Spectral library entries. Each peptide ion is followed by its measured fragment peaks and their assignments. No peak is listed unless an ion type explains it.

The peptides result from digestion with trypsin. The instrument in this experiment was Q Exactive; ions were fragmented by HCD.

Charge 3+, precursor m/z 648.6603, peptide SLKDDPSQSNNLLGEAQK
    147.113 5.0 (y1)
    173.128 38.4 (a2)
    201.123 6.1 (b2)
    257.160 9.3 (y2-H2O)
    258.107 5.8 (GEA internal)
    258.144 6.3 (y2-NH3)
    275.170 5.4 (y2)
    300.155 6.0 (LGE internal)
    346.206 23.1 (y3)
    371.193 5.0 (LGEA internal)
    470.722 17.1 (b9-H2O^2)
    475.249 11.4 (y4)
    532.272 62.6 (y5)
    559.267 12.2 (b5)
    645.356 100.0 (y6)
    650.312 14.4 (b12^2)
    743.357 4.7 (b7)
Posterior probability: 0.99

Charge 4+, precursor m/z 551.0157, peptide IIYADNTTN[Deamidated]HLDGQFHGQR
    175.118 6.0 (y1)
    199.180 100.0 (a2)
    207.113 55.3 (YA-CO internal)
    227.176 21.5 (b2)
    230.077 14.0 (DN internal)
    235.108 19.8 (YA internal)
    249.160 10.3 (IY-CO internal)
    277.155 5.5 (IY internal)
    303.177 12.0 (y2)
    350.134 13.0 (YAD internal)
    360.198 24.3 (y3)
    415.205 10.8 (y7^2)
    497.254 14.4 (y4)
    529.258 5.1 (y9^2)
    597.793 41.0 (y10^2)
    627.294 10.0 (y5-NH3)
    644.325 17.0 (y5)
    655.302 27.8 (y11^2)
    697.314 10.9 (y12-NH3^2)
    705.829 13.1 (y12^2)
    706.326 16.1 (b13-H2O^2)
    756.352 4.7 (y13^2)
    804.374 5.3 (y14-H2O^2)
    804.871 9.1 (y14-H2O^2 M+1)
    829.406 27.9 (y7)
    862.376 13.0 (y15-NH3^2)
    870.884 15.4 (y15^2)
    897.898 11.1 (y16-NH3^2)
    906.408 17.7 (y16^2)
    944.433 31.1 (y8)
    1057.515 39.5 (y9)
    1194.579 9.3 (y10)
    1309.601 10.4 (y11)
Posterior probability: 0.99

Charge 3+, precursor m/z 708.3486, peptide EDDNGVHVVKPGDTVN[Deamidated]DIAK
    147.113 30.0 (y1)
    200.139 13.9 (y2-H2O)
    217.081 11.2 (a2)
    218.149 37.0 (y2)
    227.066 24.7 (b2-H2O)
    245.077 8.9 (b2)
    270.108 24.9 (PGD internal)
    294.154 12.2 (GVH internal)
    331.234 33.1 (y3)
    371.156 10.0 (PGDT internal)
    446.259 32.9 (y4)
    515.756 67.1 (y10^2)
    561.287 38.4 (y5)
    579.803 26.0 (y11^2)
    585.253 9.0 (PGDTVN[Deamidated] internal)
    626.991 23.8 (y18^3)
    627.321 32.7 (y18^3 M+1)
    660.357 17.0 (y6)
    702.344 100.0 (p-H2O^3)
    747.395 9.6 (y14^2)
    749.284 29.2 (b7-H2O)
    761.400 17.2 (y7)
    767.290 15.7 (b7)
    772.870 11.3 (b15-H2O^2)
    830.375 11.8 (b16-H2O^2)
    848.351 28.4 (b8-H2O)
    866.366 19.0 (b8)
    876.432 10.5 (y8)
    887.899 20.9 (b17-H2O^2)
    888.389 19.1 (b17-NH3^2)
    896.908 15.5 (b17^2)
    933.449 32.8 (y9)
    939.983 23.4 (y18^2)
    947.419 38.4 (b9-H2O)
    965.431 19.6 (b9)
    988.972 11.2 (b19^2)
    997.487 9.0 (y19^2)
    1012.487 9.4 (y10-H2O)
    1030.508 69.8 (y10)
    1075.512 13.3 (b10-H2O)
    1093.526 15.4 (b10)
    1158.595 8.2 (y11)
    1257.662 9.3 (y12)
Posterior probability: 0.98